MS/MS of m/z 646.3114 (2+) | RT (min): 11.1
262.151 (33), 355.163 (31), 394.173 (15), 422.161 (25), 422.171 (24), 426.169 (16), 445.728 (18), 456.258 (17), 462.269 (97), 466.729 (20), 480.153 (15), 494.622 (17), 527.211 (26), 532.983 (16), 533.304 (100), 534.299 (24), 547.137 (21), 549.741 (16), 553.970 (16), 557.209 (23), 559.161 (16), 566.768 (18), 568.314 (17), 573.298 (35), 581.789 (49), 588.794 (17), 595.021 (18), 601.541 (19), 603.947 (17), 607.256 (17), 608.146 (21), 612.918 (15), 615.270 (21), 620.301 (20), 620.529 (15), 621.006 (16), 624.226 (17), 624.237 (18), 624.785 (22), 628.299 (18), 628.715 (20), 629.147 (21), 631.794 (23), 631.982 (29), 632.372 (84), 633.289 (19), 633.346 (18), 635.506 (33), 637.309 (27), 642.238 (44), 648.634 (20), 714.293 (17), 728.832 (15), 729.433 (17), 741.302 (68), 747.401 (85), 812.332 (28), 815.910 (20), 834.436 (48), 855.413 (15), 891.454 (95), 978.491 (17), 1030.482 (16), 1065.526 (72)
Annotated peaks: y2 +RS 262.15, y4 +SI 462.27, y5 +A 533.30, y6 +V 632.37, y7 +D 747.40, y8 +S 834.44, y9 +G 891.45, y10 +S 978.49, y11 +S 1065.53, y12^2 +P 581.79, b11 1030.48, b6-H2O 527.21, b7-H2O 642.24, b8-H2O 741.30, precursor-H2O^2 637.31
Candidate: EPSSGSDVASIRS, 99%
Modified residues: none | Elemental formula: C51H86N16O23 | Calculated mass: 1290.6052 Da | Error: +2.4 ppm | Explained intensity: 47% | From protein: Very long-chain specific acyl-CoA dehydrogenase, mitochondrial (Acadvl, P50544) | Residues: 219-231 | Protein's organism: Mus musculus | Order taken from the database: S10-I11, R12-S13

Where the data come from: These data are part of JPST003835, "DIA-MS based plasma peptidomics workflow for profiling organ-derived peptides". The sample originates from Mus musculus. The sample: material: liver; extract: endogenous peptide extract. Sample preparation did not include digestion with a protease. Measurements were performed with timsTOF HT as the instrument.